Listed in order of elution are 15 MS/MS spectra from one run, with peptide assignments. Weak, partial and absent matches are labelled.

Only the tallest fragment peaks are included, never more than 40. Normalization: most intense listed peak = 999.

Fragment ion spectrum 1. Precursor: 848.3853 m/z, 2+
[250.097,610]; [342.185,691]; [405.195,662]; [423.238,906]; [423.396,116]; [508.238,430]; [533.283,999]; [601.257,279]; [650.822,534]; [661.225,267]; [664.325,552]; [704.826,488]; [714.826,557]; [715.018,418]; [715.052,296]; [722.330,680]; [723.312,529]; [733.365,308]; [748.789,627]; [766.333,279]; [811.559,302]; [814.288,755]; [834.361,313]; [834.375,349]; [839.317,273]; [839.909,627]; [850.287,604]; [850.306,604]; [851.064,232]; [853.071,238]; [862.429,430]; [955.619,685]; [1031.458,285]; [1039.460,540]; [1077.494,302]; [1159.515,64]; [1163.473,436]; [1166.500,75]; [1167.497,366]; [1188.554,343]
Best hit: AYQQQSQEAEKEEK (45%)
Observed mass: 1694.756 Da
Peak labels: 405.195 (y3), 533.283 (y4), 601.257 (b5-H2O), 722.330 (y12-H2O++), 733.365 (y6), 766.333 (b13-H2O++), 834.375 (b7), 862.429 (y7), 1077.494 (y9), 1163.473 (b10), 1188.554 (y10-NH3)

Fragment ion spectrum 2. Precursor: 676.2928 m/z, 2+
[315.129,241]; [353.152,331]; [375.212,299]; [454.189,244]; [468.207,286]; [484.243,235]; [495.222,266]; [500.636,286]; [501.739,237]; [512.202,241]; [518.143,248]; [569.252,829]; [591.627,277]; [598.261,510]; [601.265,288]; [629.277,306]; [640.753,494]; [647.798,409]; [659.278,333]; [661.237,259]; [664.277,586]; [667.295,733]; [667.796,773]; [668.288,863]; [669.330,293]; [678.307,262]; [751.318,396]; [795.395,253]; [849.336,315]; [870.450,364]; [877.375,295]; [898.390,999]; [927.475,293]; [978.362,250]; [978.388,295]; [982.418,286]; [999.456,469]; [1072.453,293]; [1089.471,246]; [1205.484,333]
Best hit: ASGHTFSC(cam)ELDK (65%)
Observed mass: 1350.571 Da
Peak labels: 353.152 (b4), 601.265 (b6), 664.277 (y5), 667.295 (prec-H2O++), 667.796 (prec-NH3++), 751.318 (y6), 898.390 (y7), 982.418 (y8-NH3), 999.456 (y8), 1072.453 (b10-H2O), 1205.484 (b11)

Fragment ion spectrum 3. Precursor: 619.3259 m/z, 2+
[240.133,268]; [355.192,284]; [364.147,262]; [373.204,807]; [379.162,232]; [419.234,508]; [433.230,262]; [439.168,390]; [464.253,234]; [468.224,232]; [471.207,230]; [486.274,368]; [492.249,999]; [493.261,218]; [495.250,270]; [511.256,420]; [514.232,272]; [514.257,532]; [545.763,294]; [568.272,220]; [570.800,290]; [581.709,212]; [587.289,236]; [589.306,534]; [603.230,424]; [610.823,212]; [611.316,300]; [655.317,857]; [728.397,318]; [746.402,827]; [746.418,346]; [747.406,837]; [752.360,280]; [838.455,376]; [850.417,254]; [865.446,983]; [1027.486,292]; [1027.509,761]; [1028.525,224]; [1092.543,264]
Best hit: PISGHPYLPEK (99%)
Observed mass: 1236.637 Da
Peak labels: 355.192 (b4), 373.204 (y3), 433.230 (b8++), 464.253 (a5), 492.249 (b5), 514.257 (y9++), 570.800 (y10++), 589.306 (b6), 610.823 (prec-NH3++), 728.397 (y6-H2O), 746.402 (y6), 752.360 (b7), 865.446 (b8), 1027.509 (y9)

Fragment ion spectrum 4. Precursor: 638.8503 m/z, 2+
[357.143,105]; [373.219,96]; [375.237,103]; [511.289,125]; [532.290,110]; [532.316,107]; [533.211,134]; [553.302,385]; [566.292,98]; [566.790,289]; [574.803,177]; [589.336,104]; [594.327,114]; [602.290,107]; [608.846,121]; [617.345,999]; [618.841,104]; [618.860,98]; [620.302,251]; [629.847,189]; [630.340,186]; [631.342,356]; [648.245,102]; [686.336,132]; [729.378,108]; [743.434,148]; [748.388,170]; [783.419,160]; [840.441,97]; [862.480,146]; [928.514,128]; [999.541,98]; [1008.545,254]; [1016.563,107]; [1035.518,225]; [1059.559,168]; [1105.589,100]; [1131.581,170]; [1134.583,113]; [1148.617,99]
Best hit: none found
Observed mass: 1275.686 Da

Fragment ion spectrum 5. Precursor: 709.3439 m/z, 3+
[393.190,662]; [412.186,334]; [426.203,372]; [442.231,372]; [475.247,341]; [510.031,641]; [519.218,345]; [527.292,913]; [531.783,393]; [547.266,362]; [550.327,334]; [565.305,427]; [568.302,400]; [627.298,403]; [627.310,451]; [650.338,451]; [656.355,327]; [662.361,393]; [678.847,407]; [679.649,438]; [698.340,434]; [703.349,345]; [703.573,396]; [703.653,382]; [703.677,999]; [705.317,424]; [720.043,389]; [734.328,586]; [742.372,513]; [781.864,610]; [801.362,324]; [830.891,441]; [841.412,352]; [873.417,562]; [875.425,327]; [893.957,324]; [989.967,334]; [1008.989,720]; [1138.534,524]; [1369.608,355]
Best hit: QQT(-h2o)PKPPETTYMSQGPTPR (10%); or QQTPKPPETT(-h2o)YMSQGPTPR (10%); or QQTPKPPET(-h2o)TYMSQGPTPR (10%); or QQTPKPPE(-h2o)TTYMSQGPTPR (5%)
The fragments leave the site open.
Observed mass: 2125.010 Da
Peak labels (top candidate): 527.292 (y5), 565.305 (b5), 627.310 (b11++), 662.361 (b6), 703.349 (prec-H2O+++), 703.677 (prec-NH3+++), 742.372 (y7), 873.417 (y8), 893.957 (y16++)

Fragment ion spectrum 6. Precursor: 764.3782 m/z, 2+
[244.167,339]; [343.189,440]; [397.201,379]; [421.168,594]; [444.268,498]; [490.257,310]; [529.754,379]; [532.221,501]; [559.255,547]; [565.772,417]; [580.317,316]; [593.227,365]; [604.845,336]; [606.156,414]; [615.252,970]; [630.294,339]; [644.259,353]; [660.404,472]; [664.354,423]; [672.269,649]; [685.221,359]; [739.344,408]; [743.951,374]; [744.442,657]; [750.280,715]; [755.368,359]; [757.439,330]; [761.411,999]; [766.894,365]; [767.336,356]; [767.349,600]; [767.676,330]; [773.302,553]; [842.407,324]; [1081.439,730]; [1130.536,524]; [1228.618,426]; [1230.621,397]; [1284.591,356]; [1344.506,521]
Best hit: AVEVAC(cam)HPGYSLPK (65%)
Observed mass: 1526.742 Da
Peak labels: 244.167 (y2), 529.754 (y9++), 630.294 (b6), 664.354 (y6), 755.368 (prec-H2O++), 761.411 (y7), 767.349 (b7), 1228.618 (y11), 1284.591 (b12)

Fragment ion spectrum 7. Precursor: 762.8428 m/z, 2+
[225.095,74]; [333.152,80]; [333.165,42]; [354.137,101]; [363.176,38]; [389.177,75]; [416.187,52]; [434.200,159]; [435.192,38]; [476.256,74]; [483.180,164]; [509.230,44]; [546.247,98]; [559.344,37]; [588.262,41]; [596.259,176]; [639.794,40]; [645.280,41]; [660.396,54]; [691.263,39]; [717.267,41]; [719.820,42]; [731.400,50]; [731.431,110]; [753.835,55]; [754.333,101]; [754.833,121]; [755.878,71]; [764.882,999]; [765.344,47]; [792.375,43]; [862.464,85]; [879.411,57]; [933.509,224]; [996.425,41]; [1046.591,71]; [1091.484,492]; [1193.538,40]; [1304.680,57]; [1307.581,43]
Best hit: FANTPDSGC(cam)VLGMR (90%)
Observed mass: 1523.671 Da
Peak labels: 333.152 (b3), 363.176 (y3), 416.187 (b4-H2O), 434.200 (b4), 476.256 (y4), 546.247 (y10++), 588.262 (y11-NH3++), 645.280 (y12-NH3++), 753.835 (prec-H2O++), 754.333 (prec-NH3++), 754.833 (prec-NH3++ iso1), 792.375 (y7), 879.411 (y8), 1091.484 (y10)

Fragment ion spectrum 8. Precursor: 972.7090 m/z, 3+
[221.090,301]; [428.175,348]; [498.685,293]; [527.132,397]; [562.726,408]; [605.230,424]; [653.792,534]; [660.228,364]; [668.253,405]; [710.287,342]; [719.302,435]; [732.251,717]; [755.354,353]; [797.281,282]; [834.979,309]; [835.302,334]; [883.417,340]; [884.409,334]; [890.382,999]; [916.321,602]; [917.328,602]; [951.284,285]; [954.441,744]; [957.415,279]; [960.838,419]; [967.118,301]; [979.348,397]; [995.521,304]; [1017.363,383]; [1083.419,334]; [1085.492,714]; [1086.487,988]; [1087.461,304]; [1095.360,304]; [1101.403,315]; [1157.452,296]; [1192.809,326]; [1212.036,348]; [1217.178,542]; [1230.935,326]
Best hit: GK(carb)DTC(cam)EEDC(cam)PGSTMGYMAQSTQYEK (15%); or (carb)-GKDTC(cam)EEDC(cam)PGSTMGYMAQSTQYEK (10%)
The fragments leave the site open.
Observed mass: 2915.105 Da
Peak labels (top candidate): 428.175 (b4-NH3), 605.230 (b5), 710.287 (y12-NH3++), 732.251 (b13-NH3++), 755.354 (y6), 797.281 (b14-H2O++), 883.417 (y7), 916.321 (b16++), 954.441 (y8), 1017.363 (b18++), 1083.419 (y19-NH3++), 1085.492 (y9), 1230.935 (b22-NH3++)

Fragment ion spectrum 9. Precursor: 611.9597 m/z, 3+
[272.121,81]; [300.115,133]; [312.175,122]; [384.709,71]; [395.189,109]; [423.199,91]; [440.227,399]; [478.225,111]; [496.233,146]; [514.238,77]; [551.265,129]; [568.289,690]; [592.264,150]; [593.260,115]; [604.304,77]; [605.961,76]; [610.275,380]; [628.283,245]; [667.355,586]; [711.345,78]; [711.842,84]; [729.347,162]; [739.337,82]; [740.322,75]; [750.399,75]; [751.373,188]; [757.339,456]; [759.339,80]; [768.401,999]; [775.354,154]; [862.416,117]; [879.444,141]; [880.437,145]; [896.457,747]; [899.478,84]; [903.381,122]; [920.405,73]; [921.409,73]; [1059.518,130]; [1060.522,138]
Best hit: ST(-h2o)ELTNFYQTVQQHR (40%); or S(-h2o)TELTNFYQTVQQHR (25%); or STE(-h2o)LTNFYQTVQQHR (20%)
The fragments leave the site open.
Observed mass: 1832.857 Da
Peak labels (top candidate): 272.121 (a3), 300.115 (b3), 312.175 (y2), 384.709 (y6++), 395.189 (b4-H2O), 440.227 (y3), 496.233 (b5-H2O), 551.265 (y4-NH3), 568.289 (y4), 605.961 (prec-H2O+++), 610.275 (b6-H2O), 628.283 (b6), 667.355 (y5), 711.345 (y11++), 711.842 (y11++ iso1), 750.399 (y6-H2O), 751.373 (y6-NH3), 757.339 (b7-H2O), 768.401 (y6), 775.354 (b7), 896.457 (y7), 920.405 (b8-H2O), 921.409 (b8-H2O iso1), 1059.518 (y8), 1060.522 (y8 iso1)

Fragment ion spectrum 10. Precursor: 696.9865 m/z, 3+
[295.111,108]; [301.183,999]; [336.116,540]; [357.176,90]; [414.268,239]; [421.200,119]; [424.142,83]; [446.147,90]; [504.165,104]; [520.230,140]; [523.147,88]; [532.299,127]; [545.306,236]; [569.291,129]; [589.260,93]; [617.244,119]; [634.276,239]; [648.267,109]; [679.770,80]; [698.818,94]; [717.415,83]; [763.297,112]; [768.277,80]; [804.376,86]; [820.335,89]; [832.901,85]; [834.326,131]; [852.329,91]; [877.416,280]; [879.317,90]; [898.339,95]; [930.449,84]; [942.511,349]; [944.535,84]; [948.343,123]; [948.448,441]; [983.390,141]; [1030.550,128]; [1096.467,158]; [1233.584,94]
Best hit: YMESN(deam)AAQYSPEALASVQK as its M+1 isotope (45%)
Observed mass: 2087.938 Da (M+1 peak)
Peak labels: 295.111 (b2), 424.142 (b3), 532.299 (y5), 768.277 (b7), 832.901 (y16++), 879.317 (b8-NH3), 942.511 (y9)

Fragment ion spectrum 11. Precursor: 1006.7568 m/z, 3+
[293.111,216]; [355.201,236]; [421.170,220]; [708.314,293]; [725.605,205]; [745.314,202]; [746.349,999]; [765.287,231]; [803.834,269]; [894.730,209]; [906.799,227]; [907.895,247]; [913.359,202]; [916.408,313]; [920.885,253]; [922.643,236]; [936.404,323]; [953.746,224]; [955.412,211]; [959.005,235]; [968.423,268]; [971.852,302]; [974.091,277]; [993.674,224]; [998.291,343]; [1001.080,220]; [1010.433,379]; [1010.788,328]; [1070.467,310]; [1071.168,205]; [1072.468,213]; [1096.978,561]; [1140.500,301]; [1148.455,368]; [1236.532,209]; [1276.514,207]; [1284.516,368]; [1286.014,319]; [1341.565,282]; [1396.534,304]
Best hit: SSYLC(cam)ESGPQAHATDPGIFSS(ph)PVC(cam)TNR (55%)
Observed mass: 3017.249 Da
Peak labels: 745.314 (b14++), 746.349 (y6), 913.359 (y7), 936.404 (b18++), 955.412 (y17++), 974.091 (prec-H3PO4+++), 1001.080 (prec-NH3+++), 1010.433 (y18-H2O++), 1284.516 (y23++)

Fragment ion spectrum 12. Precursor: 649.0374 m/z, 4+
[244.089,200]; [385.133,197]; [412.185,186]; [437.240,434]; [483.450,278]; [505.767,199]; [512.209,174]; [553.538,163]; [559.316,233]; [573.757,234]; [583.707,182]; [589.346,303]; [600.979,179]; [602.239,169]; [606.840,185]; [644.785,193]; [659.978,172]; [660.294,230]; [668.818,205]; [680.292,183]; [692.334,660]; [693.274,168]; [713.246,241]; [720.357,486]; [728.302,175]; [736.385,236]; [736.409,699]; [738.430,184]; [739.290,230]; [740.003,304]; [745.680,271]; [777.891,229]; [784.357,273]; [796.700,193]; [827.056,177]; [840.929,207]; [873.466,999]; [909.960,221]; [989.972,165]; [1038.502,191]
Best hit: N(deam)GADC(cam)PC(cam)HQLDNLSHHFLIMGR (60%); or NGADC(cam)PC(cam)HQ(deam)LDNLSHHFLIMGR (15%)
The fragments leave the site open.
Observed mass: 2592.120 Da
Peak labels (top candidate): 244.089 (b3), 437.240 (y7++), 505.767 (y8++), 589.346 (y5), 644.785 (prec-NH3++++), 659.978 (y16+++), 692.334 (y17+++), 720.357 (y12++), 736.409 (y6), 745.680 (y18+++), 840.929 (y14++), 873.466 (y7)

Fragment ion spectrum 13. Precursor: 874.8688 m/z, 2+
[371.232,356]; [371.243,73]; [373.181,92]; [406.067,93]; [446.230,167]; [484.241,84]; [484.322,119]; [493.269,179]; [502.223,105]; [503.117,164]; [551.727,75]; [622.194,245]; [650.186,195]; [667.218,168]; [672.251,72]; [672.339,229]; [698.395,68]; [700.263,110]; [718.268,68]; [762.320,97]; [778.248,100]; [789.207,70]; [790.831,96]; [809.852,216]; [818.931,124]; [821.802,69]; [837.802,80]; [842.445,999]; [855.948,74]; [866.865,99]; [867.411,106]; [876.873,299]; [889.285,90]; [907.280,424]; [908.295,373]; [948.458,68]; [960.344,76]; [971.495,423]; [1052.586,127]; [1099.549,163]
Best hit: C(pyrocam)M(ox)DPFQEPC(cam)TLPVR (75%)
Observed mass: 1747.723 Da
Peak labels: 371.243 (y3), 406.067 (b3), 484.322 (y4), 502.223 (PFQE internal), 503.117 (b4), 622.194 (a5), 650.186 (b5), 672.339 (y11++), 778.248 (b6), 842.445 (y7), 889.285 (b7-H2O), 907.280 (b7), 971.495 (y8), 1099.549 (y9)

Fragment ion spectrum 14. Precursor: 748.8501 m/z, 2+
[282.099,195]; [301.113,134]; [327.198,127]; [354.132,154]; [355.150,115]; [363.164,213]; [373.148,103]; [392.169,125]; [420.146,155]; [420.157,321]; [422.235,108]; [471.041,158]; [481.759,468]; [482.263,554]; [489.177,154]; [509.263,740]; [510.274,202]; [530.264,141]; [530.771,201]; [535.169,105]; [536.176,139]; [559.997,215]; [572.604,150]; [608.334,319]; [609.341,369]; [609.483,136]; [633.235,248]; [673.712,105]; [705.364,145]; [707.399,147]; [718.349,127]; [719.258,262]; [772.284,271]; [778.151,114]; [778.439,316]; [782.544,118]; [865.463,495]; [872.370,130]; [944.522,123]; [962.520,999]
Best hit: C(pyrocam)YLDPSAVVSFQK (70%)
Observed mass: 1495.686 Da
Peak labels: 363.164 (SFQ internal), 420.157 (b3), 422.235 (y3), 481.759 (y9++), 482.263 (y9++ iso1), 509.263 (y4), 530.264 (y10-H2O++), 530.771 (y10-NH3++), 535.169 (b4), 608.334 (y5), 707.399 (y6), 719.258 (b6), 772.284 (b7-H2O), 778.439 (y7), 865.463 (y8), 944.522 (y9-H2O), 962.520 (y9)

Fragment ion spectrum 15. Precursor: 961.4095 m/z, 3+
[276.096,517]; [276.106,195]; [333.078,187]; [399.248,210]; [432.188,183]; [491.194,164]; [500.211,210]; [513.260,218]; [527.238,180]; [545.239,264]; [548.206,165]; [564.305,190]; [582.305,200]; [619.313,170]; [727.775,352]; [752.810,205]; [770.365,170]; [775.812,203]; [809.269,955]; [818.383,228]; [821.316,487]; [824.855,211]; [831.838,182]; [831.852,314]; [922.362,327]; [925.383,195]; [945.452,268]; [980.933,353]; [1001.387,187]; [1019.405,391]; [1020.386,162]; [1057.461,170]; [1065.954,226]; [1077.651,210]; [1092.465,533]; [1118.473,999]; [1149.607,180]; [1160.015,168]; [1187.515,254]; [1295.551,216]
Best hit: STC(cam)SGDSGGPLVC(cam)DGVLQGITSWGSQPC(cam) (90%)
Observed mass: 2881.207 Da
Peak labels: 276.106 (y2), 432.188 (TSWG internal), 491.194 (y4), 548.206 (y5), 809.269 (b9), 821.316 (y7), 922.362 (y8), 1001.387 (b11-H2O), 1019.405 (b11), 1092.465 (y10), 1118.473 (b12)

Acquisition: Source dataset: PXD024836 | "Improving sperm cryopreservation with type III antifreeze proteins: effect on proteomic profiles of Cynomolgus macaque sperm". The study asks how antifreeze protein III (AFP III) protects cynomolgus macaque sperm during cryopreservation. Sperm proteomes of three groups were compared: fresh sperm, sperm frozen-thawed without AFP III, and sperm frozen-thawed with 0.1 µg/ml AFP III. The proteins were cleaved with trypsin. Spectra were acquired on timsTOF Pro.